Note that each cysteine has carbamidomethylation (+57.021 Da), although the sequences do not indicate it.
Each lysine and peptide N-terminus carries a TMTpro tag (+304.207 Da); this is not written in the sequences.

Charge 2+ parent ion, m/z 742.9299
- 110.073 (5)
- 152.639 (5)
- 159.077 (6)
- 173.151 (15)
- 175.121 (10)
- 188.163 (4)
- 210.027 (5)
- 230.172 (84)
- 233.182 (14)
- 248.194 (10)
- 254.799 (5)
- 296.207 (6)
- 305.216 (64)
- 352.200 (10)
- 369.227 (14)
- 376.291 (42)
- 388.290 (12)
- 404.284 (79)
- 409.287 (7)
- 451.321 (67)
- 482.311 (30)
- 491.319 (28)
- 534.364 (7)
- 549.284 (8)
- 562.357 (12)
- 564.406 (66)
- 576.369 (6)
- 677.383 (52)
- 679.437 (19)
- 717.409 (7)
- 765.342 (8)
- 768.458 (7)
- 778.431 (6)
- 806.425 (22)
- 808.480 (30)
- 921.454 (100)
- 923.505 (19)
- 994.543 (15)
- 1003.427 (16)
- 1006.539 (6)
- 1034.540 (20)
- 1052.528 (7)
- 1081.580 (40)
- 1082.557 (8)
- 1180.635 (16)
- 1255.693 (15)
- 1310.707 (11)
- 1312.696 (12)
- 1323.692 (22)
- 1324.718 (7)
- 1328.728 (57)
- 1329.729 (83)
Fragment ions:
| m/z | ion |
|---|---|
| 159.077 | int. SA |
| 305.216 | cleaved tag |
| 376.291 | a1 |
| 404.284 | b1 |
| 451.321 | y1 |
| 491.319 | b2 |
| 534.364 | a3 |
| 562.357 | b3 |
| 564.406 | y2 |
| 677.383 | b4 |
| 679.437 | y3 |
| 778.431 | a5 |
| 806.425 | b5 |
| 808.480 | y4 |
| 921.454 | b6 |
| 923.505 | y5 |
| 994.543 | y6 |
| 1006.539 | a7 |
| 1034.540 | b7 |
| 1081.580 | y7 |
Leading candidate: VSADEDLK
ID confidence: confident, 99%
Runners-up: none found
Modifications: only the fixed ones | Mass error: +4.9 ppm | Share of listed intensity explained: 57% | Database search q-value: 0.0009 | Protein's organism: Mus musculus | Neutral mass: 1483.845 Da

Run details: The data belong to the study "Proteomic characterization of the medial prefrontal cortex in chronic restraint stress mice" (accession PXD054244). The material is from Mus musculus. Experimental condition: material: medial prefrontal cortex. Proteolytic enzyme: trypsin. These spectra were measured on Orbitrap Fusion Lumos.